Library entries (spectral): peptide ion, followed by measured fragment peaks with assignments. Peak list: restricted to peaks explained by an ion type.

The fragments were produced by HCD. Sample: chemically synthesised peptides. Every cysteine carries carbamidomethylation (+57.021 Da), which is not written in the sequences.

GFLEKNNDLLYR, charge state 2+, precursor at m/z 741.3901
-----
175.119:20 <y1>
177.102:13 <a2>
205.097:23 <b2>
240.134:11 <EK-18 internal>
243.134:16 <LE internal>
258.144:5 <EK internal>
318.181:32 <b3>
338.183:16 <y2>
419.229:10 <a4>
447.223:28 <b4>
451.265:10 <y3>
518.282:38 <y8^2>
557.303:4 <b5-18>
564.350:46 <y4>
573.797:19 <y9-18^2>
582.804:35 <y9^2>
639.345:75 <y10^2>
679.376:12 <y5>
689.365:5 <b6>
712.878:11 <y11^2>
732.385:46 <prec-18^2>
732.881:96 <prec-17^2>
793.423:26 <y6>
907.462:100 <y7>
918.434:21 <b8>
1031.523:4 <b9>
1035.559:57 <y8>
1144.606:6 <b10>
1164.599:40 <y9>
1277.689:10 <y10>
1307.677:5 <b11>
-----
ID confidence: firm, 99%

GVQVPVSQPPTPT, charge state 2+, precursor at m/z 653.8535
-----
101.071:4 <imm. Q>
129.102:15 <a2>
157.097:14 <b2>
169.134:4 <VP-28 internal>
197.129:4 <VP internal>
199.108:3 <y2-18>
200.139:9 <VQ-28 internal>
217.118:52 <y2>
228.134:7 <VQ internal>
257.161:3 <a3>
268.130:2 <b3-17>
278.150:2 <PPT-18 internal>
284.160:3 <PVS internal>
285.156:72 <b3>
296.161:13 <PPT internal>
300.155:3 <y3-18>
356.231:4 <a4>
384.225:13 <b4>
412.219:10 <PVSQ internal>
415.223:3 <y4>
481.278:3 <b5>
494.262:11 <y5-18>
509.269:4 <PVSQP internal>
512.272:100 <y5>
622.324:4 <y6-18>
795.439:7 <b8>
905.477:5 <y9-18>
923.485:15 <y9>
-----
ID confidence: firm, 99%

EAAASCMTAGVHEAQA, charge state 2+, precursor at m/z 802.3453
-----
110.072:14 <imm. H>
133.043:11 <imm. C(cam)>
143.082:12 <AA internal>
173.092:36 <a2>
183.077:25 <b2-18>
200.103:32 <y2-18>
201.087:96 <b2>
218.113:15 <y2>
230.114:11 <AAS internal>
248.071:18 <SC internal>
254.114:69 <b3-18>
267.109:29 <HE internal>
272.124:100 <b3>
315.168:11 <a4>
325.151:45 <b4-18>
343.162:20 <b4>
412.182:27 <b5-18>
423.199:20 <GVHE internal>
555.253:98 <y5>
572.213:11 <b6-18>
654.328:10 <y6>
693.333:20 <y7-18>
711.343:54 <y7>
782.380:42 <y8>
866.401:11 <y9-17>
883.428:71 <y9>
1014.468:46 <y10>
1174.496:46 <y11>
1243.523:18 <y12-18>
1244.502:14 <y12-17>
1261.533:69 <y12>
1315.551:12 <b13>
1332.567:30 <y13>
1403.601:13 <y14>
-----
ID confidence: firm, 99%